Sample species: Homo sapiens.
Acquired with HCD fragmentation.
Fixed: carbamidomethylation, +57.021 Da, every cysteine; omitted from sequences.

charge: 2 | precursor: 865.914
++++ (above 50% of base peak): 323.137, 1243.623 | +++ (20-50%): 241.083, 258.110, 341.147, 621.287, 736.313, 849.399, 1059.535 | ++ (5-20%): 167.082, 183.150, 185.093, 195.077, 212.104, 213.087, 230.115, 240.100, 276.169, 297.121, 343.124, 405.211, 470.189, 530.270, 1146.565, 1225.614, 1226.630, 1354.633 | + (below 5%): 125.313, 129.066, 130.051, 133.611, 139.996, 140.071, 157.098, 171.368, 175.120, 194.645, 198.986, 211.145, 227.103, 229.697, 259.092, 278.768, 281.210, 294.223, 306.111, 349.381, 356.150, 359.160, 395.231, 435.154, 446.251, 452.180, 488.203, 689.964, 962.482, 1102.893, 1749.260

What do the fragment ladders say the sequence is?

At charge 2+, a precursor m/z of 865.914 gives a neutral mass of 1729.813 Da.

y ions in order from the C-terminus, measured from water plus a proton (19.018):
y1 175.120: +156.102 = R
y2 276.169: +101.049 = T
y3 405.211: +129.042 = E
y5 621.287: +216.076 = a gap that may be D + T, or E + S (this step gives no order)
y6 736.313: +115.026 = D
y7 849.399: +113.086 = L/I
y8 962.482: +113.083 = L/I
y9 1059.535: +97.053 = P
y10 1146.565: +87.030 = S
y11 1243.623: +97.058 = P
Gap from the last y ion to MH+: 487.20 = a gap that this step does not resolve

Reading the b ions from the N-terminus, with a proton (1.007) as the start:
b ion 359.160: +358.153 = a gap that this step does not resolve
b ion 488.203: +129.043 = E

Combined: <358.153>EPSPLLD<216.076>ETR. These steps give only the mass of each gap. L is written for L/I.

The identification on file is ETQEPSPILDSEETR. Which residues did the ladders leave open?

ETQ weighs 358.149, for the gap of 358.153.
SE weighs 216.075, for the gap of 216.076.
Total: 1729.801 Da calculated, 1729.813 Da from the precursor.

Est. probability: 0.90
Other possibilities: EQTEPSPILDSEETR, 0.10
Peak annotations for the leading candidate:
| m/z | ion |
|---|---|
| 157.10 | int PS-CO |
| 167.08 | int PS-H2O |
| 175.12 | y1 |
| 183.15 | int PI-CO |
| 185.09 | int PS |
| 211.15 | int PI |
| 212.10 | int TQ-H2O |
| 213.09 | b2-H2O |
| 227.10 | int EP |
| 230.12 | int TQ |
| 240.10 | int QE-H2O |
| 241.08 | int EE-H2O |
| 258.11 | int QE |
| 259.09 | int EE |
| 276.17 | y2 |
| 341.15 | b3-H2O |
| 359.16 | b3 |
| 395.23 | int PSPI |
| 405.21 | y3 |
| 470.19 | b4-H2O |
| 488.20 | b4 |
| 530.27 | y9++ |
| 621.29 | y5 |
| 736.31 | y6 |
| 849.40 | y7 |
| 962.48 | y8 |
| 1059.54 | y9 |
| 1146.57 | y10 |
| 1225.61 | y11-H2O |
| 1243.62 | y11 |